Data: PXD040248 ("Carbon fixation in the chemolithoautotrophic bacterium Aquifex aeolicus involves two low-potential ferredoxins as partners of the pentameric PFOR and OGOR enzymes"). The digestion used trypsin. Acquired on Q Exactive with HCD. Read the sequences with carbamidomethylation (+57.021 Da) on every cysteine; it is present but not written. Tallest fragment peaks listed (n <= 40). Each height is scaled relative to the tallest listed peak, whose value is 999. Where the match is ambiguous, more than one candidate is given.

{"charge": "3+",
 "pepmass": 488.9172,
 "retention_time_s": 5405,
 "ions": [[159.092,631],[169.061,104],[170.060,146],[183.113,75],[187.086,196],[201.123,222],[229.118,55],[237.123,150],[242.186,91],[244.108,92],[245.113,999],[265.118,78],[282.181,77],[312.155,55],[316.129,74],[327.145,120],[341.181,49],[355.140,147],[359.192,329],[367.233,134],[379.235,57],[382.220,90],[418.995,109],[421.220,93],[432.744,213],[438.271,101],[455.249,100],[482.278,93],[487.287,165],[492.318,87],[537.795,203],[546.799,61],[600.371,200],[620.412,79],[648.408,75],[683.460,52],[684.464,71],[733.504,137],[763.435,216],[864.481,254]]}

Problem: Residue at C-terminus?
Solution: The residue is lysine (K).

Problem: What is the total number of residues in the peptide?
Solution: Number of residues: 12.

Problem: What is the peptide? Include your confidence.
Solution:
* EGWEVTYLKPDK (99%)

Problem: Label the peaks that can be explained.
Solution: 159.092 imm(W); 169.061 b2-18; 183.113 internal VT-18; 201.123 internal VT; 229.118 internal EV; 237.123 internal TY-28; 242.186 internal LK; 244.108 internal GW; 245.113 y2-17; 265.118 internal TY; 316.129 internal WE; 341.181 y3-18; 355.140 b3-18; 359.192 y3; 382.220 y6^2; 432.744 y7^2; 482.278 y8^2; 487.287 y4; 537.795 y9-18^2; 546.799 y9^2; 600.371 y5; 763.435 y6; 864.481 y7

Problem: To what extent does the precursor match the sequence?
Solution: Theoretical m/z 488.9172; mass error +0.1 ppm.

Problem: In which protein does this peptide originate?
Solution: cysteine desulfurase (nifS2, O66947), residues 121 to 132.

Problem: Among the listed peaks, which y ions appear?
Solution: y3, y4, y5, y6, y7, y8 and y9.

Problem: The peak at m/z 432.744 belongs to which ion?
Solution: The signal at m/z 432.744 is annotated y7^2: the last 7 residues (TYLKPDK), charge 2+.